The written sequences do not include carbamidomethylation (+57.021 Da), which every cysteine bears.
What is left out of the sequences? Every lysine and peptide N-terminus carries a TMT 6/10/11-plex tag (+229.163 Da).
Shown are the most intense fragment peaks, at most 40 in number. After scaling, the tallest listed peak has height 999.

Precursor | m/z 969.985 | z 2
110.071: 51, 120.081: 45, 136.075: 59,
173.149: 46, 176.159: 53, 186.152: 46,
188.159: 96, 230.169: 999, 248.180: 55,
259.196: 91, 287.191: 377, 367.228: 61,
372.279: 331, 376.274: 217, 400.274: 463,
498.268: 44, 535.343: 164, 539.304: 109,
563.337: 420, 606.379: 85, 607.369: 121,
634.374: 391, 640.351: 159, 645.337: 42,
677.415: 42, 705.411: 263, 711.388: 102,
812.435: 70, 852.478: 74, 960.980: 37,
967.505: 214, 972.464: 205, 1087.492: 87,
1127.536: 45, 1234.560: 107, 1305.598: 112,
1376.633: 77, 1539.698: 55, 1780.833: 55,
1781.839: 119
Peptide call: GLYAAFDCTATM[+31.9898]K
P(correct): 0.90
Modifications: dioxidation on M12
Chemical formula: C79[13C]8H137N17[15N]2O26S2
Precursor neutral mass: 1937.955 Da
Order not fixed by the main ion series: none
Fragment annotation:
230.169,intact tag
400.274,b2
563.337,b3
634.374,b4
287.191,b1
372.279,a2
705.411,b5
376.274,y1
967.505,b7
972.464,y6
535.343,a3
640.351,y3
1305.598,y9
539.304,y2
1234.560,y8
711.388,y4
259.196,a1
1087.492,y7
606.379,a4
1376.633,y10
852.478,b6
812.435,y5
136.075,Imm-Y
1539.698,y11
1127.536,b8
120.081,Imm-F
677.415,a5
960.980,precursor-H2O++

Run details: In terms of species, the sample is from Mus musculus. Digestion was done with trypsin. Tandem mass spectra were obtained on Q Exactive Plus by means of HCD fragmentation.